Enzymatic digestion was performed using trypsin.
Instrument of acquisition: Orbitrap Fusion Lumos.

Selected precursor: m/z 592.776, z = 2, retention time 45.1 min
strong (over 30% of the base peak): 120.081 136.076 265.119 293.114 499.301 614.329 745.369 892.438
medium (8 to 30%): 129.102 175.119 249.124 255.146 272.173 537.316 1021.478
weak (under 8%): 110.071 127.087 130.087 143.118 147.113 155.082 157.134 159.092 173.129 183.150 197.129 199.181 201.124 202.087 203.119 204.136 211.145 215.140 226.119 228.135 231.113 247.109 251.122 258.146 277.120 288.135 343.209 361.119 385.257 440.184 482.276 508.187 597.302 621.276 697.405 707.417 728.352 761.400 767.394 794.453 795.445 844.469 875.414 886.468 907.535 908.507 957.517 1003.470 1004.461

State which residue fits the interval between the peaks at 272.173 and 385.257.
The gap is 113.084, which matches leucine or isoleucine (L/I), residue mass 113.084.

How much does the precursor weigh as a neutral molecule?
By the relation M = (m/z − 1.00728) × 2, M is 1183.537 Da.

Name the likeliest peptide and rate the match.
YEFMDNLPR (0.99)

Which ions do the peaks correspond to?
175.12 = y1, 272.17 = y2, 385.26 = y3, 499.30 = y4, 614.33 = y5, 745.37 = y6, 892.44 = y7, 1021.48 = y8, 293.11 = b2, 440.18 = b3, 255.15 = y2-NH3, 482.28 = y4-NH3, 597.30 = y5-NH3, 875.41 = y7-NH3, 1003.47 = y8-H2O, 1004.46 = y8-NH3, 265.12 = a2, 183.15 = internal LP-CO, 211.15 = internal LP, 228.14 = internal NL, 249.12 = internal EF-CO, 277.12 = internal EF, 361.12 = internal MDN, 508.19 = internal FMDN, 120.08 = imm(F), 136.08 = imm(Y)

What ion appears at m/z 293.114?
m/z: 293.114 | Ion: b2 | Description: the first 2 residues (YE), charge 1+

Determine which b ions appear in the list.
b2 and b3.